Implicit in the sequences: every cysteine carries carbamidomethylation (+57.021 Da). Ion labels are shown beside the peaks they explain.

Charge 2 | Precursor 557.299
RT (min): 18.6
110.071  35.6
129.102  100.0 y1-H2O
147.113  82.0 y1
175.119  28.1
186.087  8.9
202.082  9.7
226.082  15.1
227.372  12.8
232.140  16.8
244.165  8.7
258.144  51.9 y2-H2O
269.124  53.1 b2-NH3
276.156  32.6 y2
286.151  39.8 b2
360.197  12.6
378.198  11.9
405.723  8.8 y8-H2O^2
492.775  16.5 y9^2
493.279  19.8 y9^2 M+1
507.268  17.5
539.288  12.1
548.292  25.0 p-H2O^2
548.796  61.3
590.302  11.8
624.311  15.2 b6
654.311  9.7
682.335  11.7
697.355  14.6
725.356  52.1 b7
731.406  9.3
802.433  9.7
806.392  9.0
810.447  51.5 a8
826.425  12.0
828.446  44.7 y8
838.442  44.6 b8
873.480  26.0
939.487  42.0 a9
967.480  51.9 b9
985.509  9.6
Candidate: ERPPSGTLEK
Confidence: very strong
Elemental formula: C47H80N14O17 | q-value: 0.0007 | Protein: Glypican-1 (GPC1, P35052)

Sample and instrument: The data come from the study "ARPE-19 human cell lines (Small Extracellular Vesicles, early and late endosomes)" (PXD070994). The sample analysed here came from Homo sapiens. The sample: strain: ARPE-19; material: late endosomes; genotype: wild type. The protein sample was treated with trypsin for digestion. Spectrometer: Q Exactive HF.